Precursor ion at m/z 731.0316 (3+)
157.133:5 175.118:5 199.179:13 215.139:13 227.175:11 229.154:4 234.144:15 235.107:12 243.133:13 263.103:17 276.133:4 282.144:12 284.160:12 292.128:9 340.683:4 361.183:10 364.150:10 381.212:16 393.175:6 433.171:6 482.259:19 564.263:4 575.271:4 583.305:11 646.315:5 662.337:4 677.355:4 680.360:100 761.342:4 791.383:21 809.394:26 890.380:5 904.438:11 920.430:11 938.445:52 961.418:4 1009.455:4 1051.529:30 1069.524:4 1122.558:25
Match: FDTSLLTSGFALEEPTTFSK - almost certain, 99%
Formula: C100H151N21O34; Mass error: -0.1 ppm; Matched intensity: 86%; Bonds covered: 13 of 19; Source protein: Heat shock protein 90, putative (PBANKA_0805700, A0A509ANB9); Residues: 661-680; Peptide ends: one end was not made by the enzyme; Stretches of unproven order: F1-D2, S4-L5, T7-F10, S19-K20
Ions assigned: {"int LL-CO": 199.179, "int LT": 215.139, "int LL": 227.175, "y2": 234.144, "a2": 235.107, "int LE": 243.133, "b2": 263.103, "int GFA": 276.133, "int SGF": 292.128, "y6++": 340.683, "b3": 364.150, "y3": 381.212, "int TSGF": 393.175, "b4-H2O": 433.171, "y4": 482.259, "b5": 564.263, "y5": 583.305, "b6": 677.355, "y6": 680.360, "y7-H2O": 791.383, "y7": 809.394, "b9-H2O": 904.438, "y8-H2O": 920.430, "y8": 938.445, "y9": 1051.529, "b10": 1069.524, "y10": 1122.558}

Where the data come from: Protein digestion was performed with trypsin. Instrument | Q Exactive Plus.